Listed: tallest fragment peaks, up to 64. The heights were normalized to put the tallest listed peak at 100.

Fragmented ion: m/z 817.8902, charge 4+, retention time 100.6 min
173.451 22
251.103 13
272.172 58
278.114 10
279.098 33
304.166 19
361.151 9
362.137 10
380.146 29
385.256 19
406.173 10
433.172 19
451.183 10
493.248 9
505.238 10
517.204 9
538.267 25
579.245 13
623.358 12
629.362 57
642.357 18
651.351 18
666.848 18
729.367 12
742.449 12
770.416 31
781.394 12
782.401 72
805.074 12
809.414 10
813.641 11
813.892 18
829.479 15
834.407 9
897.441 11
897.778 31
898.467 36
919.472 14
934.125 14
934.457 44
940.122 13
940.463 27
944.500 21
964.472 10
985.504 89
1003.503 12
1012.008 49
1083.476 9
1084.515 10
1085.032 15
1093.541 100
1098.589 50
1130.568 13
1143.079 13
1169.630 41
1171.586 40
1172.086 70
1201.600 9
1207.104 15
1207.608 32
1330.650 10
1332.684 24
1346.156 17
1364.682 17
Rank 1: YDTAQGGYAGVYGQGLHTVEAGEDSITVD[-18.0106]GKK (medium) or YDTAQGGYAGVYGQGLHTVEAGEDSIT[-18.0106]VDGKK (very low)
The doubt is over which residue is modified.
Identified fragments (first sequence): y21 2+ at 1093.541; y23 2+ 13C at 1172.086; y6 at 629.362; y20 2+ at 1012.008; y23 2+ at 1171.586; b2 at 279.098; y24 2+ 13C at 1207.608; y27 3+ 13C at 897.778; b3 at 380.146; y28 3+ 13C at 940.463; y9 at 944.500; b4-H2O at 433.172; p-NH3 4+ 13C at 813.892; y8 at 829.479; y24 2+ at 1207.104; y21-NH3 2+ at 1085.032; y18 2+ at 919.472; b5 at 579.245; y11 at 1130.568; y28 3+ at 940.122; y22 2+ at 1143.079; a2 at 251.103; y23 3+ at 781.394; y24 3+ at 805.074; y20-NH3 2+ at 1003.503; y21 3+ at 729.367; y7 at 742.449; p-NH3 4+ at 813.641; y27 3+ at 897.441; b3-H2O at 362.137; y13 at 1330.650; b4 at 451.183; int. QGGY at 406.173; int. GGY at 278.114; b11 at 1083.476; y12 at 1201.600

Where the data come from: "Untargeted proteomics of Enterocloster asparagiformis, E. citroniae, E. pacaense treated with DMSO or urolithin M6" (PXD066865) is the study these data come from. Proteins were proteolysed with trypsin. Run on Orbitrap Fusion.